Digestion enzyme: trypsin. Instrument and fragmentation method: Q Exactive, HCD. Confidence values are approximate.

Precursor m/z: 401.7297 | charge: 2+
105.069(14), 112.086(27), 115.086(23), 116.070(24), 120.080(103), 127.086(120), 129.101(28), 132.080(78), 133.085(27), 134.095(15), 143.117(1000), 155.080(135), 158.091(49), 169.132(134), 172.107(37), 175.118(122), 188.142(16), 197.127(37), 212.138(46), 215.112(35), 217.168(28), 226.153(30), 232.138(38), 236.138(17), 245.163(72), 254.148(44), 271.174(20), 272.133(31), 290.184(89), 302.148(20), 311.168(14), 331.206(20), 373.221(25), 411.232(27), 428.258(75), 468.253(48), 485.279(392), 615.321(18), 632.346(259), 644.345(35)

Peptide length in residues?
Peptide length = 7 residues.

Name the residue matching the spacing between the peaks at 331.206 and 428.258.
The step is 97.052; proline (P) has residue mass 97.053 and matches it.

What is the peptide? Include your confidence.
[Carbamidomethyl]-IFGPVGR
Confidence: probable
Could also be: none found

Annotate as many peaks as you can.
112.086 (immonium R-NH3), 120.080 (immonium F), 127.086 (internal GP-CO), 143.117 (a_1), 155.080 (internal GP), 158.091 (y_1-NH3), 169.132 (internal PV-CO), 175.118 (y_1), 197.127 (internal PV), 215.112 (y_2-NH3), 232.138 (y_2), 254.148 (internal GPV), 290.184 (a_2), 302.148 (internal FGP), 311.168 (internal GPVG), 331.206 (y_3), 411.232 (y_4-NH3), 428.258 (y_4), 468.253 (y_5-NH3), 485.279 (y_5), 615.321 (y_6-NH3), 632.346 (y_6)

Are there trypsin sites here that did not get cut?
None present.

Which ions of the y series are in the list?
y1, y2, y3, y4, y5 and y6.

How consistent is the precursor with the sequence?
Computed m/z 401.7321, giving -6.1 ppm error.

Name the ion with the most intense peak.
The peak at m/z 143.117 is assigned to a_1, which represents the first residue (I), charge 1+, minus CO.